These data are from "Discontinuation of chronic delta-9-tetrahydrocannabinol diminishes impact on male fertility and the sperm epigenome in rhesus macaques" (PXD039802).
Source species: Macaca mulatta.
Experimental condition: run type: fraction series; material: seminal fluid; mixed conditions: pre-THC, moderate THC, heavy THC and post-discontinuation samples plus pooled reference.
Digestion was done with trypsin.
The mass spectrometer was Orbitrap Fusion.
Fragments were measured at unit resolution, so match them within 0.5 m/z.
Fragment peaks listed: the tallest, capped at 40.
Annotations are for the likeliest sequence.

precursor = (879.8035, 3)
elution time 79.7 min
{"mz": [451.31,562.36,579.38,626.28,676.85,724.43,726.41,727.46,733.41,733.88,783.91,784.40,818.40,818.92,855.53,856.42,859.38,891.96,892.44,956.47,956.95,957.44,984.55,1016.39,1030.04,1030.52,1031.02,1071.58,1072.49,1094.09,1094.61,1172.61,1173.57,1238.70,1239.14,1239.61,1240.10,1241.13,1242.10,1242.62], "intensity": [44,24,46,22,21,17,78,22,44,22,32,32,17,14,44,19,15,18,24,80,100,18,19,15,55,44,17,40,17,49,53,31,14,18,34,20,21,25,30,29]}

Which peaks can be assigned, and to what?
451.31: y_1; 579.38: y_2; 726.41: y_3; 855.53: y_4; 984.55: y_5; 1071.58: y_6; 1172.61: y_7; 626.28: b_8^2+; 676.85: b_9^2+; 733.41: b_10^2+; 784.40: b_11^2+; 892.44: b_13^2+; 956.95: b_14^2+; 1030.04: b_15^2+; 1094.09: b_16^2+; 724.43: b_10-18^2+; 818.40: b_12-18^2+; 727.46: y_3 isotope; 856.42: y_4 isotope; 1072.49: y_6 isotope; 1173.57: y_7 isotope

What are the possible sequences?
(tmtpro)-RFQELGSETLTSEEFQK(tmtpro) [99%]

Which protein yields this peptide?
acid phosphatase (ACP3, F7FVP6), residues 163 to 179; the same sequence is also encoded elsewhere (other genes: 2).